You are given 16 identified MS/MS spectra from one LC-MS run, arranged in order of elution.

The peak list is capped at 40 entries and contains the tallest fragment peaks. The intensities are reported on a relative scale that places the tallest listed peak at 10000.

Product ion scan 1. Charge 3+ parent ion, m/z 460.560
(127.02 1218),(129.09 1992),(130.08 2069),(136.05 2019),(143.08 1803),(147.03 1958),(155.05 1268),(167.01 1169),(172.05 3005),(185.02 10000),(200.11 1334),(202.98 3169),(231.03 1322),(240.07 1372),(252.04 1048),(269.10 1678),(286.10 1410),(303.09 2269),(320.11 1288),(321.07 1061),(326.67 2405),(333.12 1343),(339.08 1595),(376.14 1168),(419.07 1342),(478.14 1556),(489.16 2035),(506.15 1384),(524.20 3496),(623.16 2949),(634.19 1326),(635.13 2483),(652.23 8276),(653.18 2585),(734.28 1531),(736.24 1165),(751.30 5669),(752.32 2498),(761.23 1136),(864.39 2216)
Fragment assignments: 147.03 [y1], 333.12 [y3], 167.01 [y3(2+)], 489.16 [y4], 652.23 [y5], 751.30 [y6], 376.14 [y6(2+)], 864.39 [y7], 231.03 [b2], 524.20 [b9(2+)], 734.28 [y6-NH3], 202.98 [a2], 326.67 [y5(2+) or y8(3+)], 136.05 [immonium Y], 653.18 [y5+i], 752.32 [y6+i]
Peptide: DDNGNLVYRGEK
Assignment confidence: 99%
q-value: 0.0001

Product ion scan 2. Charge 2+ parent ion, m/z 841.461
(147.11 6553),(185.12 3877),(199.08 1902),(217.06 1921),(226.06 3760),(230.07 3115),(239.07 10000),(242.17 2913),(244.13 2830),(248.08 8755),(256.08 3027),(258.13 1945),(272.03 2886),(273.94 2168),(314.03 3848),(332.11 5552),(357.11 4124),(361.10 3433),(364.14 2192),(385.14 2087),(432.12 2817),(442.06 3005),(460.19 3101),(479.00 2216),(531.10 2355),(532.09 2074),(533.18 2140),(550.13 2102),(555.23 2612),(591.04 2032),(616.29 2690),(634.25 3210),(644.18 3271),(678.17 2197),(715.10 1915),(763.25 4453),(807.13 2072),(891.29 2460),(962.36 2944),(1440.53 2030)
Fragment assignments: 147.11 [y1], 248.08 [y2], 361.10 [y3], 432.12 [y4], 533.18 [y5], 634.25 [y6], 763.25 [y7], 962.36 [y9], 1440.53 [y13], 242.17 [b2], 357.11 [b3], 460.19 [b8(2+)], 230.07 [y2-H2O], 616.29 [y6-H2O], 555.23 [b5-H2O or y10(2+)], 891.29 [y8 or a8]
Peptide: IKDTDFAKETTALTK
Assignment confidence: 99%
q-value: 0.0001

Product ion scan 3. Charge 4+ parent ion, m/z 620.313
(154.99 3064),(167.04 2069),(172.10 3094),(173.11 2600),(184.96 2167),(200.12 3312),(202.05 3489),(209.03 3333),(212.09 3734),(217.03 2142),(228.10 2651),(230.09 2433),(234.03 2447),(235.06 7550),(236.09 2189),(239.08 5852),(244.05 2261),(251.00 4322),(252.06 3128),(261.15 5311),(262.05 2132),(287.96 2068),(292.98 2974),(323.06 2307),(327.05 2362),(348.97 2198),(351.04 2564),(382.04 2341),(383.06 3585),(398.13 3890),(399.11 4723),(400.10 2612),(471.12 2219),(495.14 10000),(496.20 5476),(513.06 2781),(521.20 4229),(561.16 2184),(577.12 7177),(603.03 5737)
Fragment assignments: 261.15 [y2], 398.13 [y3], 495.14 [y4], 172.10 [b2], 383.06 [b4], 244.05 [y2-NH3]
Peptide: GNPNDADKGNIQTVNFANLPHNK
Assignment confidence: 90%
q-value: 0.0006

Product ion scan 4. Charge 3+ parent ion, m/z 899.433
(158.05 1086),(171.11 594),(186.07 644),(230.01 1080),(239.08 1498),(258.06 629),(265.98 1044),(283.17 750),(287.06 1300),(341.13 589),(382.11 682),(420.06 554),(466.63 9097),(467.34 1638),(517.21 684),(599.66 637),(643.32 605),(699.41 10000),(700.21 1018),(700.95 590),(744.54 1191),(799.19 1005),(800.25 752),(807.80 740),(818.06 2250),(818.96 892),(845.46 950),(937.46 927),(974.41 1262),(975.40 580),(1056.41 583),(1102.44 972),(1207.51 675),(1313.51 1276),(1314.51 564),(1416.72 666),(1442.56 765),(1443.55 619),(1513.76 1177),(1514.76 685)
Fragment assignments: 643.32 [y5], 744.54 [y6], 845.46 [y7], 974.41 [y8], 1102.44 [y9], 1056.41 [y19(2+)], 186.07 [b2], 283.17 [b3-NH3], 158.05 [a2 or y1-NH3], 975.40 [y8+i]
Peptide: NANDGISM[Oxidation]AQTAEGAM[Oxidation]KETTNILQR
Assignment confidence: 90%
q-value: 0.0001

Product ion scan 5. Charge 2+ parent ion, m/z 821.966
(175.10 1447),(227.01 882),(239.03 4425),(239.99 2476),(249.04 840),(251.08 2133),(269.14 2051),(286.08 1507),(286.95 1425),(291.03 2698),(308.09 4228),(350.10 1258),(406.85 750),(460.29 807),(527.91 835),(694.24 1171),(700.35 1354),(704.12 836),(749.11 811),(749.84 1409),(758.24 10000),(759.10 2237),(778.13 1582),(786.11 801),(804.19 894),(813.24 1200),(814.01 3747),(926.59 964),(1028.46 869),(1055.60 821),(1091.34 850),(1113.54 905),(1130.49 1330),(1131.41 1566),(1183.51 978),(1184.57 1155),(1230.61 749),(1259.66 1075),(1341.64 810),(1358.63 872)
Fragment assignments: 286.08 [b2], 700.35 [b6], 926.59 [b8], 1055.60 [b9], 406.85 [y7-H2O(2+)], 269.14 [b2-NH3]
Peptide: ERVESVLIEGVERK
Assignment confidence: 90%
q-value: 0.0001

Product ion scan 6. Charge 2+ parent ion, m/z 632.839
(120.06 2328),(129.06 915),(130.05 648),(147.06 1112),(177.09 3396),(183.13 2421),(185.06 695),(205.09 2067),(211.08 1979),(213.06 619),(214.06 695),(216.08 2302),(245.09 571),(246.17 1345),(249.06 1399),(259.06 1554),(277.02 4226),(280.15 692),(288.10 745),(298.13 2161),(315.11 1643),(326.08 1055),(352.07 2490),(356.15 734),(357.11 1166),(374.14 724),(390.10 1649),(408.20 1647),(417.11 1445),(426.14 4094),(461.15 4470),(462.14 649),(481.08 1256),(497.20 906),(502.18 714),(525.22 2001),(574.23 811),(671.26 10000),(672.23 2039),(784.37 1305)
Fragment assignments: 147.06 [y1], 246.17 [y2], 374.14 [y3], 461.15 [y4], 574.23 [y5], 671.26 [y6], 784.37 [y7], 205.09 [b2], 352.07 [b3], 481.08 [b4], 129.06 [y1-H2O], 356.15 [y3-H2O], 357.11 [y3-NH3], 177.09 [a2], 120.06 [immonium F], 462.14 [y4+i], 672.23 [y6+i]
Peptide: GFM[Oxidation]EIPISQVK
Assignment confidence: 99%
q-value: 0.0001

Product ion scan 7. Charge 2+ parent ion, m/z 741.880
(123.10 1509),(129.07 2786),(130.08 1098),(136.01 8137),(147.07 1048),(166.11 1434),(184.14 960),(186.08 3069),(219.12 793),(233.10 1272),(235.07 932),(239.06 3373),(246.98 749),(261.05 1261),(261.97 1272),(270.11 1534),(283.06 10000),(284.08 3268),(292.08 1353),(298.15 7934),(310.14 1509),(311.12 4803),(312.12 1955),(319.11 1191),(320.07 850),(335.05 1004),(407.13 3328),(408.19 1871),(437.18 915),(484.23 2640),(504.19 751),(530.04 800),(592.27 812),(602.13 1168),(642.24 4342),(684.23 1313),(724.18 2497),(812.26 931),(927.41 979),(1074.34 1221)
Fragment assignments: 147.07 [y1], 310.14 [y2], 407.13 [y3], 592.27 [y5], 812.26 [y7], 311.12 [b2], 129.07 [y1-H2O], 292.08 [y2-H2O], 283.06 [a2], 136.01 [immonium Y]
Peptide: FYVFNGYGKPYK
Assignment confidence: 99%
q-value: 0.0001

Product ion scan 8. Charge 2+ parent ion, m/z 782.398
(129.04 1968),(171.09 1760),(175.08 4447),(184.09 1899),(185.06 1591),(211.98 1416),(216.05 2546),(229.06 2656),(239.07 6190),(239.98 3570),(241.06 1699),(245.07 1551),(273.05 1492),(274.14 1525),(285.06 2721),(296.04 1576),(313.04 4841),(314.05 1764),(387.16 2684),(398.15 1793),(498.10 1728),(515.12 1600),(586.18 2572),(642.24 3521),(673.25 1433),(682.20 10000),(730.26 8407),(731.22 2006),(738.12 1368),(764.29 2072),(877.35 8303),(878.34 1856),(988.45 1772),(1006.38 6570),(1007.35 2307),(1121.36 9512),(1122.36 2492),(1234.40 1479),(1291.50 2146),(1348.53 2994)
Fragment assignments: 175.08 [y1], 274.14 [y2], 387.16 [y3], 515.12 [y4], 586.18 [y5], 673.25 [y6], 730.26 [y7], 877.35 [y8], 1006.38 [y9], 1121.36 [y10], 1234.40 [y11], 1291.50 [y12], 1348.53 [y13], 216.05 [b2], 273.05 [b3], 498.10 [y4-NH3], 988.45 [y9-H2O], 313.04 [b4-NH3], 245.07 [a3], 731.22 [y7+i], 878.34 [y8+i], 1007.35 [y9+i], 1122.36 [y10+i]
Peptide: TNGGIDEFGSAQLVR
Assignment confidence: 99%
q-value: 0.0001

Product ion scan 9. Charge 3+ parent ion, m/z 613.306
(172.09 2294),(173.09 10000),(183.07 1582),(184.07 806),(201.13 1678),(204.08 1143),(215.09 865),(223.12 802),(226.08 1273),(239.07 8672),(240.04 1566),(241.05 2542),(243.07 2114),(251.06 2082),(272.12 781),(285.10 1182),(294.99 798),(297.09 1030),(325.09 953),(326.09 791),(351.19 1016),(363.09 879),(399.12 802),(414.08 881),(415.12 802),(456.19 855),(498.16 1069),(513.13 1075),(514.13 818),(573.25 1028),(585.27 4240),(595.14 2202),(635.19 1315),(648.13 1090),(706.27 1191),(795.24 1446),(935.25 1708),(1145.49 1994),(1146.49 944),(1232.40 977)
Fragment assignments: 204.08 [y2], 351.19 [y3], 498.16 [y4], 635.19 [y5], 706.27 [y6], 935.25 [y8], 1145.49 [y10], 573.25 [y10(2+)], 1232.40 [y11], 201.13 [b2], 183.07 [b2-H2O], 297.09 [b3-H2O], 173.09 [a2], 1146.49 [y10+i]
Peptide: TVNGAYSPLNDAHFFGK
Assignment confidence: 99%
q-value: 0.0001

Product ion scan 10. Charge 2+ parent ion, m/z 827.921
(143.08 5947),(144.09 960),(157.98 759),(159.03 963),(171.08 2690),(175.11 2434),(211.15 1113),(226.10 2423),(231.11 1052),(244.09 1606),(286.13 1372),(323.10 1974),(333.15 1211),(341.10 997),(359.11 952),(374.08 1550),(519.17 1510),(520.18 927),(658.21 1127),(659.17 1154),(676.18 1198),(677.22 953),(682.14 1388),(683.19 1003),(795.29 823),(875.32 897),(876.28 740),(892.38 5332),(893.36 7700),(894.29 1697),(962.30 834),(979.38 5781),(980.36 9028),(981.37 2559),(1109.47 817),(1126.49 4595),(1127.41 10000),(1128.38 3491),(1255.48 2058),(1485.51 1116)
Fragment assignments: 175.11 [y1], 333.15 [y3], 519.17 [y4], 682.14 [y5], 795.29 [y6], 892.38 [y7], 979.38 [y8], 1126.49 [y9], 171.08 [b2], 286.13 [b3], 676.18 [b6], 157.98 [y1-NH3], 875.32 [y7-NH3], 1109.47 [y9-NH3], 658.21 [b6-H2O], 659.17 [b6-NH3], 143.08 [a2], 159.03 [immonium W]
Peptide: GIDDKFSPLYWSAR
Assignment confidence: 99%
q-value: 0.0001

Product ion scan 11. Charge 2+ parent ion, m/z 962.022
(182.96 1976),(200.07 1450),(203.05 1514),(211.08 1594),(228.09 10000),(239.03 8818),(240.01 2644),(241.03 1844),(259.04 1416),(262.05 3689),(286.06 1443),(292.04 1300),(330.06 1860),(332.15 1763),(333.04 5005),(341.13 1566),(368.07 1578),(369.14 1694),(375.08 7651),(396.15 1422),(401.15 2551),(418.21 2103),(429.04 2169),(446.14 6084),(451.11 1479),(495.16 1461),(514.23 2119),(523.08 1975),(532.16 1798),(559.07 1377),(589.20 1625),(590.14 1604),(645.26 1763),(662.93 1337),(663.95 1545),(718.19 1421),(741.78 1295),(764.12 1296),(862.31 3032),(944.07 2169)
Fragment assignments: 203.05 [y2], 332.15 [y3], 589.20 [y5], 228.09 [b2], 375.08 [b3], 446.14 [b4], 211.08 [b2-NH3], 429.04 [b4-NH3], 200.07 [a2], 418.21 [a4]
Peptide: INFAIINGNLTYKEELA
Assignment confidence: 90%
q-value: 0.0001

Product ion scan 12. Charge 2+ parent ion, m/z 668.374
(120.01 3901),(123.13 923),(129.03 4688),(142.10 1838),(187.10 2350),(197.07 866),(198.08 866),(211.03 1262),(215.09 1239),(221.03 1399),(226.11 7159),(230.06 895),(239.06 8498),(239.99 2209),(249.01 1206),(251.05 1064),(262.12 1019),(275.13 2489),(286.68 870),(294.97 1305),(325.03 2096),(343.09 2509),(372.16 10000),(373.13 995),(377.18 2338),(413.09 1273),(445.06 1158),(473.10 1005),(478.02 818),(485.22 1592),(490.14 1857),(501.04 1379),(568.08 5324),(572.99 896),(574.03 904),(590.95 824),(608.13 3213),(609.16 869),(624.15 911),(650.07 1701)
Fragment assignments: 275.13 [y2], 372.16 [y3], 485.22 [y4], 215.09 [b2], 129.03 [y1-H2O], 197.07 [b2-H2O], 187.10 [a2], 120.01 [immonium F], 373.13 [y3+i]
Peptide: ITFNDLFIPKQ
Assignment confidence: 99%
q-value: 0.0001

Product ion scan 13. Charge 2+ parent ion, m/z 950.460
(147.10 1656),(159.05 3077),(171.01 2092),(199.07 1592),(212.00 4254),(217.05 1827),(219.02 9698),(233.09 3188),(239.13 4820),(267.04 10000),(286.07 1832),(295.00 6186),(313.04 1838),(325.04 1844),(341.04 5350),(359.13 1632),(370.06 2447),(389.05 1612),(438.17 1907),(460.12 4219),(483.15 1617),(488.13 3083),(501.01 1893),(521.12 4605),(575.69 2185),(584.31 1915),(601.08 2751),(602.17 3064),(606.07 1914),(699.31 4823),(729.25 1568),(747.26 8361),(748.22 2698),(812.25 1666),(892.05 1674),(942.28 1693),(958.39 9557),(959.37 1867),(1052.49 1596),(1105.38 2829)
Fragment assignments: 147.10 [y1], 521.12 [y4], 747.26 [y6], 958.39 [y8], 1105.38 [y9], 295.00 [b2], 942.28 [b8], 389.05 [y3-H2O], 729.25 [y6-H2O], 267.04 [a2], 748.22 [y6+i], 959.37 [y8+i]
Peptide: YMLGDNTFPNPENFIK
Assignment confidence: 90%
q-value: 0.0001

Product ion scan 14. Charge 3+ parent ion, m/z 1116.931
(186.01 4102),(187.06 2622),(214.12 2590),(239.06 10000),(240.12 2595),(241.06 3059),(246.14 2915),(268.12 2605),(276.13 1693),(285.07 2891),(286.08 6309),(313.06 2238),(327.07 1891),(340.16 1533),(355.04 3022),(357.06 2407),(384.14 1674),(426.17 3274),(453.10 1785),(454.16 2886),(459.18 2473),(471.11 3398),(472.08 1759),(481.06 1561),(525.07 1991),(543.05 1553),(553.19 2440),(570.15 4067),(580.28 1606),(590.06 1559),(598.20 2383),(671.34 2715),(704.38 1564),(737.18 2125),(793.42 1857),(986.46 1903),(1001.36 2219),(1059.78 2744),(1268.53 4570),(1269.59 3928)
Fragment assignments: 246.14 [y2], 459.18 [y4], 671.34 [y6], 1001.36 [y10], 1268.53 [y13], 286.08 [b3], 357.06 [b4], 471.11 [b5], 570.15 [b6], 986.46 [b10], 268.12 [b3-H2O], 453.10 [b5-H2O], 454.16 [b5-NH3], 553.19 [b6-NH3], 1269.59 [y13+i]
Peptide: ADVANVVGFIDDQQFGEFKPAVGTTALVNVVK
Assignment confidence: 90%
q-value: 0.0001

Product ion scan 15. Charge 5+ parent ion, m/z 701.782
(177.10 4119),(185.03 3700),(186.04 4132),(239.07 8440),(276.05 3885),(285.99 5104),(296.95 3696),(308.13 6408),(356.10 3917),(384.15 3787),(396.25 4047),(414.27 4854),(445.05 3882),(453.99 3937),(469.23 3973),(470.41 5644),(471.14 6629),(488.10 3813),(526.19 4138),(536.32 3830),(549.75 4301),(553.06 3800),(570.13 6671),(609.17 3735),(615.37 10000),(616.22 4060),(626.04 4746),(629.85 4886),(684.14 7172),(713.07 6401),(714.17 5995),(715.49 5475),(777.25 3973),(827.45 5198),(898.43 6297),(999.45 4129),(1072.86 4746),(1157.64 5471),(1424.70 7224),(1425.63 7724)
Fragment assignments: 615.37 [y5], 308.13 [y5(2+)], 827.45 [y7], 414.27 [y7(2+)], 898.43 [y8], 999.45 [y9], 1157.64 [y11], 1424.70 [y14], 285.99 [b3], 471.14 [b5], 570.13 [b6], 384.15 [y3-H2O], 616.22 [y5+i], 1425.63 [y14+i]
Peptide: ADVANVVGFIDDQQFGEFKPAVGTTALVNVVKR
Assignment confidence: 90%
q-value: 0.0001

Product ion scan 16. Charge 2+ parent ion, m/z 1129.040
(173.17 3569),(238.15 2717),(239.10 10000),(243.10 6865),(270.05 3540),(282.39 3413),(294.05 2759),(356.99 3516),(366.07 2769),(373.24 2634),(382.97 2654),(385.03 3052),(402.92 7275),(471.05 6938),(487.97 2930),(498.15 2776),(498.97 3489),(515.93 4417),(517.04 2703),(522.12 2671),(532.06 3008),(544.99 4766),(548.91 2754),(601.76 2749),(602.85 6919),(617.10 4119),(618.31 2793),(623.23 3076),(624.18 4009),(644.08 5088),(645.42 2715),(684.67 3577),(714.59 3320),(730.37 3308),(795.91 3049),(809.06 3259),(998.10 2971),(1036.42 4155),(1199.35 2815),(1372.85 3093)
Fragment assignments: 294.05 [y2], 522.12 [y4], 623.23 [y5], 173.17 [b2], 402.92 [b4], 515.93 [b5], 645.42 [b6], 270.05 [b3-H2O], 385.03 [b4-H2O], 498.15 [b5-H2O], 487.97 [a5], 617.10 [a6]
Peptide: DGDDIEELATYINGQTDLFK
Assignment confidence: 90%
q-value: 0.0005

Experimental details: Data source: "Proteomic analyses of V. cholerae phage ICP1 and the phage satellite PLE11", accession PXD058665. Species listed for the study: Vibrio cholerae O1 biovar El Tor str. N16961 and Vibrio phage ICP1_2006_E. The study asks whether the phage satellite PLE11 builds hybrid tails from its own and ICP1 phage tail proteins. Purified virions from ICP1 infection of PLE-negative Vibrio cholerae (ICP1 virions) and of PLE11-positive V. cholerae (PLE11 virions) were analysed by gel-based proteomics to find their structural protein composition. Sample conditions: strain: ICP1_2006_Dha_E deltaCRISPR deltacas2-3; material: purified ICP1 virions; genotype: PLE-negative host; treatment: infection with ICP1_2006_Dha_E deltaCRISPR deltacas2-3 at MOI 2.5. Cleavage enzyme: trypsin. Mass spectrometer Orbitrap Fusion Lumos, fragmentation HCD. The fragment scans are low resolution (about ±0.5 m/z).